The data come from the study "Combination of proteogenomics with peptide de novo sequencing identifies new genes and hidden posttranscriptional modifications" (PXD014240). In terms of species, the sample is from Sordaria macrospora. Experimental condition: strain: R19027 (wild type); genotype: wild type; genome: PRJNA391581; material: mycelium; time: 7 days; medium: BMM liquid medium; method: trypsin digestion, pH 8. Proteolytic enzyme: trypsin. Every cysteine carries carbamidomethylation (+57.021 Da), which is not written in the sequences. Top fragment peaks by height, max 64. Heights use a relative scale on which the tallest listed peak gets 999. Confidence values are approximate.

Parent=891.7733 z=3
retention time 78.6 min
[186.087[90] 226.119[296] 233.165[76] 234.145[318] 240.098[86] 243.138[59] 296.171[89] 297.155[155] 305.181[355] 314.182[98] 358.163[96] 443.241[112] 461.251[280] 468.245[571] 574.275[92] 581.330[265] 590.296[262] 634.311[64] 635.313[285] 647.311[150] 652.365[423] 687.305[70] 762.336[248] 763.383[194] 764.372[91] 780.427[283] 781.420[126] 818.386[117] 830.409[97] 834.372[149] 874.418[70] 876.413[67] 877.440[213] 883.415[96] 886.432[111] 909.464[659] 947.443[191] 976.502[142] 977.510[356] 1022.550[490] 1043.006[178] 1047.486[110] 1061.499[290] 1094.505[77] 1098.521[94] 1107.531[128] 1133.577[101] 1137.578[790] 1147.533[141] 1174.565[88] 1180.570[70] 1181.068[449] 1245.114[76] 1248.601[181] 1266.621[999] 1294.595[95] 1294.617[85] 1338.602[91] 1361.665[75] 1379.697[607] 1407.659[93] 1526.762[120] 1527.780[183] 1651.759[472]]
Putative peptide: ANKFEGDKEQFLEDLEQALYASK
Certainty: near certain, 99%
Calculated mass: 2672.2970 Da
Peaks accounted for:
b2+ 186.087
y2+ 234.145
b3-H2O+ 296.171
b3-NH3+ 297.155
y3+ 305.181
b3+ 314.182
internal-LED 358.163
b4-H2O+ 443.241
b4+ 461.251
y4+ 468.245
b10++ 574.275
y5+ 581.330
b5+ 590.296
b6+ 647.311
y6+ 652.365
b7+ 762.336
y7+ 780.427
b15-NH3++ 874.418
y8+ 909.464
b16++ 947.443
y9+ 1022.550
y19-NH3++ 1098.521
y10+ 1137.578
b10+ 1147.533
y20++ 1180.570
y11-H2O+ 1248.601
y11+ 1266.621
b11+ 1294.595
y12+ 1379.697
y13+ 1526.762
b14+ 1651.759